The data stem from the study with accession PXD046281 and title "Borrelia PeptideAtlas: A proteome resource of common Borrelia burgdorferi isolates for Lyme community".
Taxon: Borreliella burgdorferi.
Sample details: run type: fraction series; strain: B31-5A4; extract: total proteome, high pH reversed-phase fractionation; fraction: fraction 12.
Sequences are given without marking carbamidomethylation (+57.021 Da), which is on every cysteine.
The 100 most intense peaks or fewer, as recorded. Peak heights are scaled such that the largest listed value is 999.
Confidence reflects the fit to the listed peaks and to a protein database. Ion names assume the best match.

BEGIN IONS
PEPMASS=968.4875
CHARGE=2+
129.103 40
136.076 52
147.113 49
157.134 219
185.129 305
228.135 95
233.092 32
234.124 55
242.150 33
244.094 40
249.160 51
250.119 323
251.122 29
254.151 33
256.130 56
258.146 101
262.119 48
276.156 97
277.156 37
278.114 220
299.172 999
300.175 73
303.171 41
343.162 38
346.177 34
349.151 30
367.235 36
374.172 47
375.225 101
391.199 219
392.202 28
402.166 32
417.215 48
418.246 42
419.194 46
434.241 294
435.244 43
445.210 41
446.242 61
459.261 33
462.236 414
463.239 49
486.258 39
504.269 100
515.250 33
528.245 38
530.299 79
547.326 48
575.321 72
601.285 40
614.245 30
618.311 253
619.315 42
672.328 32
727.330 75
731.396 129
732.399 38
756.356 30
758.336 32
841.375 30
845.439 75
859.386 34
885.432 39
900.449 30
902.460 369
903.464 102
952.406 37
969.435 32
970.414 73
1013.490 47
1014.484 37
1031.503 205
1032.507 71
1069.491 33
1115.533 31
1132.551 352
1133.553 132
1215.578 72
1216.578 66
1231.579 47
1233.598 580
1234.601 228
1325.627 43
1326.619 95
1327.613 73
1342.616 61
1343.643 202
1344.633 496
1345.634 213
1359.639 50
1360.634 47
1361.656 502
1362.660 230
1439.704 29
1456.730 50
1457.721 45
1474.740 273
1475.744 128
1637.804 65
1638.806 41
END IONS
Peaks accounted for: no assignments
Leading candidate: no confident match
Neutral mass: 1934.960 Da